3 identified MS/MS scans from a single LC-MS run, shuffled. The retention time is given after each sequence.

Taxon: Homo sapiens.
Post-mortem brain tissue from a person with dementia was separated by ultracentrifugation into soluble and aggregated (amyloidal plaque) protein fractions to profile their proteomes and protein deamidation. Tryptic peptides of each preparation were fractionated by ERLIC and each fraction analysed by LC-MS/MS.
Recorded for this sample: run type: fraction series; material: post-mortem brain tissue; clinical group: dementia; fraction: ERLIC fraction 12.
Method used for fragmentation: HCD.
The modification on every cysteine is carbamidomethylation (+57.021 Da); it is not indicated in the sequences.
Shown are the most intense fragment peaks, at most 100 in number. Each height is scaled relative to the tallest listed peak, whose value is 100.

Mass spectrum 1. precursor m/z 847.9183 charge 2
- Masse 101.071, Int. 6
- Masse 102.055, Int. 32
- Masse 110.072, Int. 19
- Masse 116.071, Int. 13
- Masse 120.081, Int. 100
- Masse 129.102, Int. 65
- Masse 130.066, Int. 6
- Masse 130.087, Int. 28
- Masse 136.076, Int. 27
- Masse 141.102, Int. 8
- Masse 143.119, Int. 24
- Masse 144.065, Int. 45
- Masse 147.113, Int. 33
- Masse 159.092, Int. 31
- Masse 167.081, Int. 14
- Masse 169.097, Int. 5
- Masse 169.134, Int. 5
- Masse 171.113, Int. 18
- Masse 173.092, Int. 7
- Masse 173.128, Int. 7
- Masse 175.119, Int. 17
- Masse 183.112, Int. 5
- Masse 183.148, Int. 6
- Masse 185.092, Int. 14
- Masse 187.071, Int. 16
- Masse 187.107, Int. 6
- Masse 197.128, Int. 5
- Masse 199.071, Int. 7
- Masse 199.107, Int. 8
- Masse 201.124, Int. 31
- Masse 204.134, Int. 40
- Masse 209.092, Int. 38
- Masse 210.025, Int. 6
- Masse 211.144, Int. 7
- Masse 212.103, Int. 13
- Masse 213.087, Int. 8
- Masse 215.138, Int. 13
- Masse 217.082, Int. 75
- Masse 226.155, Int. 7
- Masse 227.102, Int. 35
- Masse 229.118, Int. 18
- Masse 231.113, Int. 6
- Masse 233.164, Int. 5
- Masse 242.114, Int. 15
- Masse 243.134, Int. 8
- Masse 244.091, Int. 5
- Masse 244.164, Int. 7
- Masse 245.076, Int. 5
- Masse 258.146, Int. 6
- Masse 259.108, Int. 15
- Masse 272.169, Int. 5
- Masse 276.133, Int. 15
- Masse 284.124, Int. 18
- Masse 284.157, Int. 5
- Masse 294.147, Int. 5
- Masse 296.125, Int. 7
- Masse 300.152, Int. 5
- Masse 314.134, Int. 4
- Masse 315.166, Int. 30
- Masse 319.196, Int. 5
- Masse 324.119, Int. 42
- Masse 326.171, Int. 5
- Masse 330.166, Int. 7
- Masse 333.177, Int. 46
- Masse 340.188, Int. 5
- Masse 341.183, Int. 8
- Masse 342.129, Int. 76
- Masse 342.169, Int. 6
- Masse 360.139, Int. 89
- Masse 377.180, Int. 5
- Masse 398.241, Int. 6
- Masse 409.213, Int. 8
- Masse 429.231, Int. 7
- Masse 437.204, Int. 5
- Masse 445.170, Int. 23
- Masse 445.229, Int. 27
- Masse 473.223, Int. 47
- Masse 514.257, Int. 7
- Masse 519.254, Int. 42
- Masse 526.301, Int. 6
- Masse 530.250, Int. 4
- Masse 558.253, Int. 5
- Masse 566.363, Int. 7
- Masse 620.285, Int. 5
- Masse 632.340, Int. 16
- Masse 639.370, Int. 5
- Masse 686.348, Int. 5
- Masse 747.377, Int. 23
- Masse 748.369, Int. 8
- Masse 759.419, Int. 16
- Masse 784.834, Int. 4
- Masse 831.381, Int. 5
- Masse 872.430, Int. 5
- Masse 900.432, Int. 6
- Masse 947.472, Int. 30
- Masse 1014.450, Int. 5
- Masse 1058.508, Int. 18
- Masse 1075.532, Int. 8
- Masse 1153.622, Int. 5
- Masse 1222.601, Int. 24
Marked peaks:
* 147.113 = y1 +K
* 204.134 = y2 +G
* 333.177 = y3 +E
* 519.254 = y4 +W
* 632.340 = y5 +L
* 747.377 = y6 +D
* 947.472 = y8 +TV
* 1075.532 = y9 +Q
* 1222.601 = y10 +F
* 144.065 = b1 +(+42.01)-T
* 360.139 = b3 +TD
* 473.223 = b4 +I
* 620.285 = b5 +F
* 129.102 = y1-18
* 130.087 = y1-17
* 187.107 = y2-17
* 315.166 = y3-18
* 1058.508 = y9-17
* 227.102 = b2-18
* 342.129 = b3-18
* 831.381 = b7-18
* 116.071 = a1
* 445.229 = a4
* 173.128 = internal TV-28
* 183.112 = internal TV-18
* 187.071 = internal EG
* 199.071 = internal TD-18
* 201.124 = internal TV
* 217.082 = internal TD
* 229.118 = internal DI
* 276.133 = internal FQ
* 330.166 = internal TDI
* 377.180 = internal FQT
* 429.231 = internal TVDL
* 101.071 = immonium Q
* 102.055 = immonium E
* 120.081 = immonium F
* 159.092 = immonium W
Possible peptides:
1. (+42.01)-TTDIFQTVDLWEGK: 99%
tR = 53.9 min

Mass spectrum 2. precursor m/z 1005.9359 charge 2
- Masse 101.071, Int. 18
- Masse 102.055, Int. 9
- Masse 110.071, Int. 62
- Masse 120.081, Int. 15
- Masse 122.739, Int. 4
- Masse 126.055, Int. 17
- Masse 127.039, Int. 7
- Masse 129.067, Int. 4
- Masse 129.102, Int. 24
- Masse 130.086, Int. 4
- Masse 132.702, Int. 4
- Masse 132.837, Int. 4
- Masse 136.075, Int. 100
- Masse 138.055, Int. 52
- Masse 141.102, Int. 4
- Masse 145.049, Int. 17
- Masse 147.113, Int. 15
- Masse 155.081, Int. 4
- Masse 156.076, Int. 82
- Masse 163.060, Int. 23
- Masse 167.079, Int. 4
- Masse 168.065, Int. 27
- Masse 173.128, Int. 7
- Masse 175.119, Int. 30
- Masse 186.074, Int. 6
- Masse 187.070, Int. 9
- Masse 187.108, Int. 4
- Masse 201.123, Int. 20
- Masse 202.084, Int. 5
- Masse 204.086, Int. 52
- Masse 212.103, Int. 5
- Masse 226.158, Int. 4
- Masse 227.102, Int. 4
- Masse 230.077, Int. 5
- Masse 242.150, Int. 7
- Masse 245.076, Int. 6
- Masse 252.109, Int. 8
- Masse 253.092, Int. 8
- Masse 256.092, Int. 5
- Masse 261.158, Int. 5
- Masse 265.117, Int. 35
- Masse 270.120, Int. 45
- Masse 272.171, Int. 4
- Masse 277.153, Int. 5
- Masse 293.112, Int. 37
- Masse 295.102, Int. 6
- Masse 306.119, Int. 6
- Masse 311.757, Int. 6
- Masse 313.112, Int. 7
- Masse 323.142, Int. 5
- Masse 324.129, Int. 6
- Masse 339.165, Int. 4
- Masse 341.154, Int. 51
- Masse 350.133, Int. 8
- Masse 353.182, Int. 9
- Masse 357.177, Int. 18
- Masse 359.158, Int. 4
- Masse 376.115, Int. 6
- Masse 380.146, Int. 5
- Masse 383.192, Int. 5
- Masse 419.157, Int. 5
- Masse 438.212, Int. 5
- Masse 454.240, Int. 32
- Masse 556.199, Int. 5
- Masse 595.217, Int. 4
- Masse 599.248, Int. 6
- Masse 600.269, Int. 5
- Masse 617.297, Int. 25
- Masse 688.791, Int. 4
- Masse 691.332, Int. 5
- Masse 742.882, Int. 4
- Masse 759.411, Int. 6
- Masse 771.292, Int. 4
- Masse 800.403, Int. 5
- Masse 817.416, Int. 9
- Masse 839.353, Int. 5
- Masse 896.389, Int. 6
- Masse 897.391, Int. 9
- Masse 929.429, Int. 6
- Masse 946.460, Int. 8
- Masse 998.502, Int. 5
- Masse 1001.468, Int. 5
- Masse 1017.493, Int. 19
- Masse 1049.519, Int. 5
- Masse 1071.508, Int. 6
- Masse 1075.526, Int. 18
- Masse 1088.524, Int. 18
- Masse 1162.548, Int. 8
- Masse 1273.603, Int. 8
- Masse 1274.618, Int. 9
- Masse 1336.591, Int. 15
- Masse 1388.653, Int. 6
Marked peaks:
* 156.076 = y1 +H
* 270.120 = y2 +N
* 341.154 = y3 +A
* 454.240 = y4 +I
* 617.297 = y5 +Y
* 817.416 = y7 +SL
* 946.460 = y8 +Q(+0.98)
* 1017.493 = y9 +A
* 1088.524 = y10 +A
* 1273.603 = y13 +GGA
* 1388.653 = y14 +D
* 293.112 = b2 +YE
* 350.133 = b3 +G
* 252.109 = y2-18
* 253.092 = y2-17
* 323.142 = y3-18
* 324.129 = y3-17
* 600.269 = y5-17
* 800.403 = y7-17
* 929.429 = y8-17
* 1071.508 = y10-17
* 419.157 = b4-18
* 265.117 = a2
* 101.071 = internal GA-28
* 129.067 = internal GA
* 173.128 = internal SL-28
* 187.070 = internal EG
* 201.123 = internal SL
* 230.077 = internal DGG
* 245.076 = internal ED
* 277.153 = internal LY
* 102.055 = immonium E
* 110.071 = immonium H
* 136.075 = immonium Y
Possible peptides:
1. YEGSGEDGGAAAQ(+0.98)SLYIANH: 99%
tR = 25.7 min

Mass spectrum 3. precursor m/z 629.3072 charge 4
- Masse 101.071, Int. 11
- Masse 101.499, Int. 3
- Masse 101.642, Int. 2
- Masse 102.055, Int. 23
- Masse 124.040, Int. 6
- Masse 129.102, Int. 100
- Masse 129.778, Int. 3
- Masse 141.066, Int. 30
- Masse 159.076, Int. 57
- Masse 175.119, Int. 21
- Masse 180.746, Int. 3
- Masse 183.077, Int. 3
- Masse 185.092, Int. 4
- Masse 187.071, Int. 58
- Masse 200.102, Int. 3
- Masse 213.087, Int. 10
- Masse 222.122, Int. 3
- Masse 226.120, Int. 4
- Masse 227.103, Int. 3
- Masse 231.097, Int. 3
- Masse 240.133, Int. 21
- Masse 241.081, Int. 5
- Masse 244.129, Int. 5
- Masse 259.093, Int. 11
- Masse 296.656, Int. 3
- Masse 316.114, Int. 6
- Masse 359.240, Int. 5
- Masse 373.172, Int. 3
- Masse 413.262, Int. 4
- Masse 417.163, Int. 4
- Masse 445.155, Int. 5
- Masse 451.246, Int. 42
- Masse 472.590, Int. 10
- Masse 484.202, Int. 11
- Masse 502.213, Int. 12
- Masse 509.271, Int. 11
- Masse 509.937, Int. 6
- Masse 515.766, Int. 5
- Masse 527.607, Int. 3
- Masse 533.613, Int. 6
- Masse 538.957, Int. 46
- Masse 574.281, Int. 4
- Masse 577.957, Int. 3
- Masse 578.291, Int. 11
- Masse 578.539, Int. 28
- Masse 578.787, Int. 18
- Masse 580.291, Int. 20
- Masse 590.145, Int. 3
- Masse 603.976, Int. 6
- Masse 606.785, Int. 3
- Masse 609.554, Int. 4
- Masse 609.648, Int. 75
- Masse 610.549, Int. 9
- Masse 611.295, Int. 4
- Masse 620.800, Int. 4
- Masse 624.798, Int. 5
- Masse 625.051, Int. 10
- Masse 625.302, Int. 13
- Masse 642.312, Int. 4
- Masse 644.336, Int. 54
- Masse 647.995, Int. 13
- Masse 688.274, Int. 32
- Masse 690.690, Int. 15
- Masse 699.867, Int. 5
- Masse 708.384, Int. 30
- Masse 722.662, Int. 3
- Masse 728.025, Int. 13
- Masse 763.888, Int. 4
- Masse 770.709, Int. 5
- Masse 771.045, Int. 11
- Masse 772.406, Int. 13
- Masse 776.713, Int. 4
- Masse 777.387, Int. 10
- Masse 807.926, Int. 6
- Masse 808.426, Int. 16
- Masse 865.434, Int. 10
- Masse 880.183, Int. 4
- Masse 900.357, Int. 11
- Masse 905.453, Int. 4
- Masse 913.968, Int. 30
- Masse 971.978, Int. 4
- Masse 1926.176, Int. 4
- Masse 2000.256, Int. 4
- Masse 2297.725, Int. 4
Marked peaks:
* 175.119 = y1 +R
* 359.240 = y3 +AL
* 451.246 = y7^2
* 515.766 = y8^2 +E
* 580.291 = y9^2 +E
* 644.336 = y10^2 +K
* 708.384 = y11^2 +K
* 472.590 = y11^3
* 772.406 = y12^2 +Q
* 807.926 = y13^2 +A
* 538.957 = y13^3
* 865.434 = y14^2 +D
* 913.968 = y15^2 +P
* 609.648 = y15^3
* 647.995 = y16^3 +D
* 690.690 = y17^3 +K
* 776.713 = y19^3 +EE
* 187.071 = b2 +GE
* 316.114 = b3 +E
* 445.155 = b4 +E
* 688.274 = b6 +KD
* 900.357 = b8 +PD
* 699.867 = y11-17^2
* 905.453 = y15-17^2
* 159.076 = a2
* 417.163 = a4
* 624.798 = precursor-18^4
* 625.051 = precursor-17^4
* 185.092 = internal DP-28
* 200.102 = internal AQ
* 213.087 = internal DP
* 231.097 = internal EE-28
* 241.081 = internal EE-18
* 244.129 = internal KD
* 259.093 = internal EE
* 373.172 = internal EKD
* 502.213 = internal EEKD
* 101.071 = immonium Q
* 102.055 = immonium E
* 625.302 = precursor-17^4 isotope
Possible peptides:
1. GEEEKDPDAQKKEEERQEALR: 99%
tR = 7.1 min